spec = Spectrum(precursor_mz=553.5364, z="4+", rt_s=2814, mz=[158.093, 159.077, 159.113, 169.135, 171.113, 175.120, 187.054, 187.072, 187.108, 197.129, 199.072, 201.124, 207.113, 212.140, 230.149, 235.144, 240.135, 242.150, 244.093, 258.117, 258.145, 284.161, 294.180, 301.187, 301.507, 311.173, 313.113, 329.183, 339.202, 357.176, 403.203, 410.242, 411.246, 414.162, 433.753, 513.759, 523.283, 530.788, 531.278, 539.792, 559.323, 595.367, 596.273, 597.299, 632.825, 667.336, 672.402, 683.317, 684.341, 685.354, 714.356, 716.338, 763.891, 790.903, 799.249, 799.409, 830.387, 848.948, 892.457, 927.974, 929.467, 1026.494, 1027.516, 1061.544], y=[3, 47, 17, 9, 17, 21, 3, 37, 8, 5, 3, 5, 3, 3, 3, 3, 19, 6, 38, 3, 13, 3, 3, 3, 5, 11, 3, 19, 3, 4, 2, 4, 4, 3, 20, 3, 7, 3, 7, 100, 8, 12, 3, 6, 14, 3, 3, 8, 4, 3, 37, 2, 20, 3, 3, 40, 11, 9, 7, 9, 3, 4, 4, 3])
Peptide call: DAGIASVAVYADPDRDALHVR
Assignment confidence: 99%
Alternative assignments: -
Modifications: none | Molecular formula: C95H151N29O32 | Calculated mass: 2210.1080 Da | Precursor mass error: +3.8 ppm | Share of listed intensity explained: 80% | From protein: biotin carboxylase (OGH68_23045, A0ABY6IAS3) | Organism: Streptomyces peucetius | Precursor neutral mass: 2210.116 Da | Order not fixed by the main ion series: D1-A2, P13-D14, R15-D16, A17-L18, H19-V20
Fragment assignments: 539.792 y9^2+ | 159.077 a2 | 799.409 y14^2+ | 244.093 b3 | 714.356 y12^2+ | 187.072 b2 | 175.120 y1 | 763.891 y13^2+ | 433.753 y7^2+ | 329.183 a4 | 240.135 int(ASV-H2O) | 159.113 int(SV-CO) | 171.113 int(GI) | 632.825 y11^2+ | 258.145 int(ASV) | 595.367 y5 | 848.948 y15^2+ | 927.974 y17^2+ | 187.108 int(SV) | 892.457 y16^2+ | 531.278 y9-NH3^2+ | 242.150 int(AGI) | 597.299 y10^2+ | 411.246 y3 | 357.176 b4 | 685.354 b8 | 530.788 y9-H2O^2+ | 158.093 y1-NH3 | 790.903 y14-NH3^2+ | 929.467 b10-H2O | 1061.544 y9-NH3 | 667.336 b8-H2O

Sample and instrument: The biological source of the sample is Streptomyces peucetius subsp. caesius. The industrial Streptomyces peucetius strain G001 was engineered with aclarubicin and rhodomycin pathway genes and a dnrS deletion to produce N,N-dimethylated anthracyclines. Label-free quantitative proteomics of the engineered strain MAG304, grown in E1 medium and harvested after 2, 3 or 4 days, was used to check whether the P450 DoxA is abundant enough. Proteins were proteolysed with trypsin. Mass spectrometer Q Exactive HF, fragmentation HCD.